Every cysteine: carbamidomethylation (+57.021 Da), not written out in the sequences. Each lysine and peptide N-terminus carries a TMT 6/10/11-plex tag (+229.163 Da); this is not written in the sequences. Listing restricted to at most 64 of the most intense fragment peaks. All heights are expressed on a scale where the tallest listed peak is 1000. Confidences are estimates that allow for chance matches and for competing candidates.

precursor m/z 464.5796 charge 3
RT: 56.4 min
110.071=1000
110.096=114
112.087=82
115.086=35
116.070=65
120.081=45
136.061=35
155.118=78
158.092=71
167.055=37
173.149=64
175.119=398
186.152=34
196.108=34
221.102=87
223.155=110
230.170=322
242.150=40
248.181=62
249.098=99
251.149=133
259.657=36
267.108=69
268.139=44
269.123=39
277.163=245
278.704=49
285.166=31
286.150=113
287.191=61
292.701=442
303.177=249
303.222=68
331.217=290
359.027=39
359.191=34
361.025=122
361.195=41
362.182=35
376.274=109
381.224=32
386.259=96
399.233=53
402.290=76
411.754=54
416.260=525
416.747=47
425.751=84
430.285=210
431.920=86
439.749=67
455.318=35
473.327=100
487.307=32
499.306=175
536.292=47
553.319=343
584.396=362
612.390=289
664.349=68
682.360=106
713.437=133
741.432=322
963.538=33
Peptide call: TVS(ph)LEHLQR
P(correct): 0.99
Mods: phosphorylation on S3
Calculated monoisotopic mass: 1390.7173 Da
Intensity explained: 68%
Bonds covered: 7 of 8
Protein's organism: Homo sapiens
Neutral mass: 1390.717 Da
Peak annotations: y1 (175.119); y2 (303.177); y3 (416.260); y4 (553.319); y4^2+ (277.163); y5 (682.360); b1 (331.217); b2 (430.285); y1-NH3 (158.092); y2-H2O (285.166); y2-NH3 (286.150); y3-NH3 (399.233); y4-NH3 (536.292); y5-H2O (664.349); y8-H3PO4 (963.538); b3-H3PO4 (499.306); b4-H3PO4 (612.390); b5-H3PO4 (741.432); b6-H3PO4^2+ (439.749); a1 (303.222); a2 (402.290); precursor-H3PO4^3+ (431.920); int HL-CO (223.155); int LQ (242.150); int EH-H2O (249.098); int HL (251.149); int EH (267.108); immonium H (110.071); immonium R-NH3 (112.087); whole tag (230.170)

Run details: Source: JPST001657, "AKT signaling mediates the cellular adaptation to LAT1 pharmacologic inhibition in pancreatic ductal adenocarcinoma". Derived from Homo sapiens. Digestion protease: trypsin. The measurements were made on Q Exactive.